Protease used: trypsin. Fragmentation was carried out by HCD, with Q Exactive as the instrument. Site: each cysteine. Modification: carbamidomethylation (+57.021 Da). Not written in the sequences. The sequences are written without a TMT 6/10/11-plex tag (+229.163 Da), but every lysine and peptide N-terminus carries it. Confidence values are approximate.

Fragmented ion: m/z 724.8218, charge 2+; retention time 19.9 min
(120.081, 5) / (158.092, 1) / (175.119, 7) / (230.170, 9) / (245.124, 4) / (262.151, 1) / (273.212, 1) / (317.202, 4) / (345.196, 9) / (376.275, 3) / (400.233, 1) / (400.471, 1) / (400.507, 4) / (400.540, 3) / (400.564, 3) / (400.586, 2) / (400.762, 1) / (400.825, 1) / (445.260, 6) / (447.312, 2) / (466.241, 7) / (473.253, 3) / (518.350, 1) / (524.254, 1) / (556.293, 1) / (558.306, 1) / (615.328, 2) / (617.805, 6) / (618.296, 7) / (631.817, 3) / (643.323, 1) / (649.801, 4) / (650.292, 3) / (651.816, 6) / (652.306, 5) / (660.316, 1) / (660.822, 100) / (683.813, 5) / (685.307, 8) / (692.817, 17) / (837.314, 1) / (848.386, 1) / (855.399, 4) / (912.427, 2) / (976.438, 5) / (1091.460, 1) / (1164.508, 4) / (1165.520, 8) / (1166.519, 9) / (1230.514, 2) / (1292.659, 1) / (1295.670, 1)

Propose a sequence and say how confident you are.
DQM[+15.9949]SM[+15.9949]EGFSR
Confidence in the match: very strong, 99%
Also possible: none

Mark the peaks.
120.081 = imm(F); 158.092 = y1-NH3; 175.119 = y1; 230.170 = whole tag; 245.124 = y2-NH3; 262.151 = y2; 317.202 = a1; 345.196 = b1; 445.260 = a2; 466.241 = y4; 473.253 = b2; 556.293 = b3-CH4SO; 643.323 = b4-CH4SO; 692.817 = prec-CH4SO(2+)

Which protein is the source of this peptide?
1-phosphatidylinositol 4,5-bisphosphate phosphodiesterase beta-3 (Plcb3, Q99JE6), residues 287 to 296.

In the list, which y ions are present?
y1, y2 and y4.